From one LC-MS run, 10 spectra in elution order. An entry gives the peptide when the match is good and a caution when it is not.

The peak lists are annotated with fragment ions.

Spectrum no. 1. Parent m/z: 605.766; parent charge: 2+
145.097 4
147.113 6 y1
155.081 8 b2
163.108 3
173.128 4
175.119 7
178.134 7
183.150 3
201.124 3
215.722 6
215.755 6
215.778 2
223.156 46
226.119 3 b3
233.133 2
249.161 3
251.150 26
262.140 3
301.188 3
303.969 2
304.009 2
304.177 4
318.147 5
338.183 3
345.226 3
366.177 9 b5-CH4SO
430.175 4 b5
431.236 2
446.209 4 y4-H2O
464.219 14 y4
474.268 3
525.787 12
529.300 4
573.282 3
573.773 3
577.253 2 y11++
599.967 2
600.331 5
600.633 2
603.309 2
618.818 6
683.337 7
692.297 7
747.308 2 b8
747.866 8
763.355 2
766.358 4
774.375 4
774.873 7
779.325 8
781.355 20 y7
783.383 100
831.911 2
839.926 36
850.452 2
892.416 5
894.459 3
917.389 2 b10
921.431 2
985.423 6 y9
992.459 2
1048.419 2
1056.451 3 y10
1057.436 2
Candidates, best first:
1. GPAGM(ox)P(ox)GFP(ox)GM(ox)K: 30%

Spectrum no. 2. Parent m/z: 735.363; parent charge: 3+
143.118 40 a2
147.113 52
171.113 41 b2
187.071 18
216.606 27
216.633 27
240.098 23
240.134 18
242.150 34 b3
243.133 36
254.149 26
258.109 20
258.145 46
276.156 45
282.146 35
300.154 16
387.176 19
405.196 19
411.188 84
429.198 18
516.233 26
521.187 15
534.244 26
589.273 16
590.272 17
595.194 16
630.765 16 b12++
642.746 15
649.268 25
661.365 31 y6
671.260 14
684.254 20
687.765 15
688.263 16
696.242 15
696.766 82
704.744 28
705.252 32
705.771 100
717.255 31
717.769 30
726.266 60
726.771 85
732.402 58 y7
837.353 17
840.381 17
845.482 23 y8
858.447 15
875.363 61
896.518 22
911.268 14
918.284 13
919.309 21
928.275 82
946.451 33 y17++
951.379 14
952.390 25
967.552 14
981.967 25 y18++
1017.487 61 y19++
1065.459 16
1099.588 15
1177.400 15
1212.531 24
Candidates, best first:
1. AVAAGN(deam)SC(cam)RQEDVIATANLSR: 65%
2. AVAAGNSC(cam)RQ(deam)EDVIATANLSR: 20%
Positional isomers that this scan does not fully resolve.

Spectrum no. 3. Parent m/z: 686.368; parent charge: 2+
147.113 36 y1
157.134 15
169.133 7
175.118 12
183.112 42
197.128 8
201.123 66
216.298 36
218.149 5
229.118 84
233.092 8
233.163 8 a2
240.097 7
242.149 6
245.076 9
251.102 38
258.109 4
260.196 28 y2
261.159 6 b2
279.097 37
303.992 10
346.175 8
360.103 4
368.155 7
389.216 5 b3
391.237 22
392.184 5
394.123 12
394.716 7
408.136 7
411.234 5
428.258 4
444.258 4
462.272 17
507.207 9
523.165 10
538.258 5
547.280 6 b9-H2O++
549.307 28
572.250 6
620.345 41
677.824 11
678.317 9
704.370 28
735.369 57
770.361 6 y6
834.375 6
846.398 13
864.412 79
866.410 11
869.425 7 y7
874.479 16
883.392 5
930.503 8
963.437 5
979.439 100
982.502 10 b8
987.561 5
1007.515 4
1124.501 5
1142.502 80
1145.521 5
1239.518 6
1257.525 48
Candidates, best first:
1. IFQLVDHEEIK at M+1: 50%

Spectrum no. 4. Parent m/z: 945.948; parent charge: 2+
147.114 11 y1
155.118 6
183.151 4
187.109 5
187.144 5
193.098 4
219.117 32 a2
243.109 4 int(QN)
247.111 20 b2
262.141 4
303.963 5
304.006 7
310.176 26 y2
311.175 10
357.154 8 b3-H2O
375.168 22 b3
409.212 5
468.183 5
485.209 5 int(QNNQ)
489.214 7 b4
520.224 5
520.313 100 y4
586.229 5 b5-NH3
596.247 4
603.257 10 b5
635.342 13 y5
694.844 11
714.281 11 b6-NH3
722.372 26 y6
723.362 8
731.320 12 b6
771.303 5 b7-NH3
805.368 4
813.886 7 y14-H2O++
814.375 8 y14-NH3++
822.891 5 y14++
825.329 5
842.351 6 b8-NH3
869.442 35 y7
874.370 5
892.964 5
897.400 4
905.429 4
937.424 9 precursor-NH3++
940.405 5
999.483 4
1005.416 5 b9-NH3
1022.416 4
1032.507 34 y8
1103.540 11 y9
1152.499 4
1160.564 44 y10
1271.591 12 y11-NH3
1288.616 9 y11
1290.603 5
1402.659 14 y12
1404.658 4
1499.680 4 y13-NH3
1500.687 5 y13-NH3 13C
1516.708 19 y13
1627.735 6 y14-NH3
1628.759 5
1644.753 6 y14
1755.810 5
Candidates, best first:
1. M(ox)VQNNQGAYFSDPIYK: 90%
Cleavages seen: 13 of 15

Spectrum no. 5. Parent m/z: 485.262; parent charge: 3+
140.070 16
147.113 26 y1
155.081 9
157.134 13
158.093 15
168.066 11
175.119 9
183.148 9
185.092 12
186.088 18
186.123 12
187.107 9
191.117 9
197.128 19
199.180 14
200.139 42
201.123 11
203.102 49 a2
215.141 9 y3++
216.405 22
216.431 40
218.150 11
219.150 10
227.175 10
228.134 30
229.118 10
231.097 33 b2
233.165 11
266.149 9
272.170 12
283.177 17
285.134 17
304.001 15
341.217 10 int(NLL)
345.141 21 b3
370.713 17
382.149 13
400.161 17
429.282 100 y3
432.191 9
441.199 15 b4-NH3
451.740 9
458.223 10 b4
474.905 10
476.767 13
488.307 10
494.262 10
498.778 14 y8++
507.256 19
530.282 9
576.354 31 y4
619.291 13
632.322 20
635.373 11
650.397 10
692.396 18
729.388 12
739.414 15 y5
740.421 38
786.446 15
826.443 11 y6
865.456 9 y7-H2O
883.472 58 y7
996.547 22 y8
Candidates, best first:
1. TENLLGSYFPK(cam)K: 60%
2. TENLLGSYFPKK(cam): 10%
Positional isomers that this scan does not fully resolve.

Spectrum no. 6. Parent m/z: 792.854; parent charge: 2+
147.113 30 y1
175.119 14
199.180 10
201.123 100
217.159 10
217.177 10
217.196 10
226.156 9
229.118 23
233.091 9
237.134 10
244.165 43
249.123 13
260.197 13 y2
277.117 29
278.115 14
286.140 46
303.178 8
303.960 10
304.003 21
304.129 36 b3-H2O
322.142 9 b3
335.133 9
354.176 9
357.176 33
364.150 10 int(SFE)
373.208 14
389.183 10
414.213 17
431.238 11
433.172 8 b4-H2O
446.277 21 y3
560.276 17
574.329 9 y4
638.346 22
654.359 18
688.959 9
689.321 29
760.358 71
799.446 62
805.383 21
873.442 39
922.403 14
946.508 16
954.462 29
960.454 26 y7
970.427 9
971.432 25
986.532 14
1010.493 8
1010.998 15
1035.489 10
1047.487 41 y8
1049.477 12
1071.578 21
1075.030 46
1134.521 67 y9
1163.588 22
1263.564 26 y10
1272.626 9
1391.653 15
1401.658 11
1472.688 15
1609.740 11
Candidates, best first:
1. SSFESSC(cam)PQ(deam)QWIK: 75%
2. SSFESSC(cam)PQQ(deam)WIK: 5%
Positional isomers that this scan does not fully resolve.

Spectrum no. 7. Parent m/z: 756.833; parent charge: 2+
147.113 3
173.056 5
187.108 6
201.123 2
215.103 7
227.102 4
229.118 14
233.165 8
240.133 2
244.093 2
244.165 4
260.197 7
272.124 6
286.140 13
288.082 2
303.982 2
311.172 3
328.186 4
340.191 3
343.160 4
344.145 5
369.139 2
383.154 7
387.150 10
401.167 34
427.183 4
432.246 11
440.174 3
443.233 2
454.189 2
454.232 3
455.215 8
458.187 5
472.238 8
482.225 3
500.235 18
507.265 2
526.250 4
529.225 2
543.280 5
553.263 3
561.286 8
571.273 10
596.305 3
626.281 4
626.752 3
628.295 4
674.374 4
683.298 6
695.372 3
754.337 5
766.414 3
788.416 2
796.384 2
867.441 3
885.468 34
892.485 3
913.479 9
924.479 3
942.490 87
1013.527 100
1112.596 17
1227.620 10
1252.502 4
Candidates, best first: no peptide assigned

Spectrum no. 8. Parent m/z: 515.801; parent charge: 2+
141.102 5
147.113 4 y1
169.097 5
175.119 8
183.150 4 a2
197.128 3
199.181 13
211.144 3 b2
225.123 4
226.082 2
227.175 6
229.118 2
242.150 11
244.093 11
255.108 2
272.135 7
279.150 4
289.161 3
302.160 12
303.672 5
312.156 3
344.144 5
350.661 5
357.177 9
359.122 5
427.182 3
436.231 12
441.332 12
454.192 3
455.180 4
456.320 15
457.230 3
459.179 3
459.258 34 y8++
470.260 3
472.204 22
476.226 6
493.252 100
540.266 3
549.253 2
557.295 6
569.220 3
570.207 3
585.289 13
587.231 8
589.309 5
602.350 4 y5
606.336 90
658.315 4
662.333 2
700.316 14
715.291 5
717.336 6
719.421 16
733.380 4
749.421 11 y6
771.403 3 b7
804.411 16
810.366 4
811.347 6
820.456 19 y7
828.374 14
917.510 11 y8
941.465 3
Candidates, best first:
1. LPAFENVLK: 90%
Cleavages seen: 6 of 8

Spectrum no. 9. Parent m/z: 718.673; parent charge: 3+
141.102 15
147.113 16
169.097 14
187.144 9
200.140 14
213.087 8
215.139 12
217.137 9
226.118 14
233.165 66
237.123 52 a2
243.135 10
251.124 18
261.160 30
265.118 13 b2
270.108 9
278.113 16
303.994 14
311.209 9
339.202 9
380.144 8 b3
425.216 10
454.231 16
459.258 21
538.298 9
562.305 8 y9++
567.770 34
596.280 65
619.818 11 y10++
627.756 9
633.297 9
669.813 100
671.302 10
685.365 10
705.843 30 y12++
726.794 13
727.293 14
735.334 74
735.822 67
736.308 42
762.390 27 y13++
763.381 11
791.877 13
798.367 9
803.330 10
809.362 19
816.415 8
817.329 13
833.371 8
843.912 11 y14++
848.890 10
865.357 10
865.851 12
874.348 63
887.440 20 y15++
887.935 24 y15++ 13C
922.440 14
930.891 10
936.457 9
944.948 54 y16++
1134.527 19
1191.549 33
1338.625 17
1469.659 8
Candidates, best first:
1. TYDSYLGDDYVRAMTNLR at M+1: 90%
Cleavages seen: 7 of 17

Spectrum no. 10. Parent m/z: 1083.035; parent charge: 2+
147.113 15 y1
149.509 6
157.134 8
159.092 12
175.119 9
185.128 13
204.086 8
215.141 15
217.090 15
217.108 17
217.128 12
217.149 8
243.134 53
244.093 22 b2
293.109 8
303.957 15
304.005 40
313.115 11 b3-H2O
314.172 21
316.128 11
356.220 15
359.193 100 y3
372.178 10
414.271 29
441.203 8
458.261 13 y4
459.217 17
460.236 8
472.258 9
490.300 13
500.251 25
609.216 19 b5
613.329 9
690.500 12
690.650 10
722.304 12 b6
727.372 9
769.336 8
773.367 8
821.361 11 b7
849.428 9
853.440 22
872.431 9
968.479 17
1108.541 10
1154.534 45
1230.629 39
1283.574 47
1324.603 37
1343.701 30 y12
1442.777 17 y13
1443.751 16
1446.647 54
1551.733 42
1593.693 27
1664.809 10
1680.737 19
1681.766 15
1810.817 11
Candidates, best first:
1. NESYDIVISNC(cam)AINLVPDK at M+1: 99%
Cleavages seen: 7 of 18

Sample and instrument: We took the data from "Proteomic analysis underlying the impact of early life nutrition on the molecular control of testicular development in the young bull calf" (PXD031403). Source species: Bos taurus. Sample details: material: testes parenchyma. The protease used was trypsin. The mass spectrometer used was Q Exactive, with HCD as the fragmentation method.